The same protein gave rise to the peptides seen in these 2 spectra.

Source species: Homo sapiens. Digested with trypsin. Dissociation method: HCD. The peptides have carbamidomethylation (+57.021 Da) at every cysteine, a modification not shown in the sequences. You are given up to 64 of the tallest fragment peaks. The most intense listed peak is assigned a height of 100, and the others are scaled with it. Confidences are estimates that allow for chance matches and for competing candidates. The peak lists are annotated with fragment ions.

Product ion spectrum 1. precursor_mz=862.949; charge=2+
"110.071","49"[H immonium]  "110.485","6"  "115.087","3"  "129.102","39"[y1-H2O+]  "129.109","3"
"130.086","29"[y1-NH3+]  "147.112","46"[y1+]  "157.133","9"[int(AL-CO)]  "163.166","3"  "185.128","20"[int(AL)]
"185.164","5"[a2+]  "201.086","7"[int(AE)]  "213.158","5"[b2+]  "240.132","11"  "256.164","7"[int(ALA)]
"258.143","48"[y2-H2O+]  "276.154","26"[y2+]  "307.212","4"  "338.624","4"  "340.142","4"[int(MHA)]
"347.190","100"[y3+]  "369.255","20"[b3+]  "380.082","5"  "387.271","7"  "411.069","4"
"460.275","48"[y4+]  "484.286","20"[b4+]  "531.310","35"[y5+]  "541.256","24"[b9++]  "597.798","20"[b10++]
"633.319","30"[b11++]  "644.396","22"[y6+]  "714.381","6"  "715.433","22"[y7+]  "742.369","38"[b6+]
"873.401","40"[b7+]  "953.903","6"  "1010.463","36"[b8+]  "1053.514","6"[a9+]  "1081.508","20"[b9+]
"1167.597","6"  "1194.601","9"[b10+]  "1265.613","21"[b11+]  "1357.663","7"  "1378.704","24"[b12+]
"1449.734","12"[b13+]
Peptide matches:
#1 VLRDEEMHALAIAEK (prob. 99%)

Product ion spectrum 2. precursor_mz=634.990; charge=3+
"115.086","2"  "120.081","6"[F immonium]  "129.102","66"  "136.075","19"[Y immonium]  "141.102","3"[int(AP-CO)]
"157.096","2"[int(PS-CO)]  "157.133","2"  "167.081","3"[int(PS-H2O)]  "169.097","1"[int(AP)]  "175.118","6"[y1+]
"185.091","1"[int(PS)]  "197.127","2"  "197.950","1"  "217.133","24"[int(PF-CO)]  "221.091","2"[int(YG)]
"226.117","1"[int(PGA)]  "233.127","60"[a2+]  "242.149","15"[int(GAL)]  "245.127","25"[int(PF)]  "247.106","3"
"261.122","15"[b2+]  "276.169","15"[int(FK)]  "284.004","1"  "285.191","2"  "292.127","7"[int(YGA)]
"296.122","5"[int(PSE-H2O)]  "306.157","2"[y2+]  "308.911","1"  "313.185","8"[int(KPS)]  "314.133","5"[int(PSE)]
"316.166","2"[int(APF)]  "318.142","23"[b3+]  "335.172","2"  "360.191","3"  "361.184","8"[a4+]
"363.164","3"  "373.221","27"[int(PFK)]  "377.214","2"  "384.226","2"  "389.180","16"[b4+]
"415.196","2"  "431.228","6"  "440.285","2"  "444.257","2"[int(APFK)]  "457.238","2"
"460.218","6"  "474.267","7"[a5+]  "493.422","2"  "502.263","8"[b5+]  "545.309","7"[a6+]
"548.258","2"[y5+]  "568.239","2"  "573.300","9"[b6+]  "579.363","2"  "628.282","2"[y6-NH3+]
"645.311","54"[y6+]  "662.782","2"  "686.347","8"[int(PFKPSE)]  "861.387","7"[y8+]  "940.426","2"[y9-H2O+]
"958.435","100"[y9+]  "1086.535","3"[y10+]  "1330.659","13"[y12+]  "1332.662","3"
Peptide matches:
#1 PYGALAPFKPSEPGANMR (prob. 90%)

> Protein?
Coiled-coil domain-containing protein 146 (CCDC146, Q8IYE0).

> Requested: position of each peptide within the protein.
VLRDEEMHALAIAEK (872-886), PYGALAPFKPSEPGANMR (926-943).

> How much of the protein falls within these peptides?
Sequence coverage: 33/955 residues, 3%.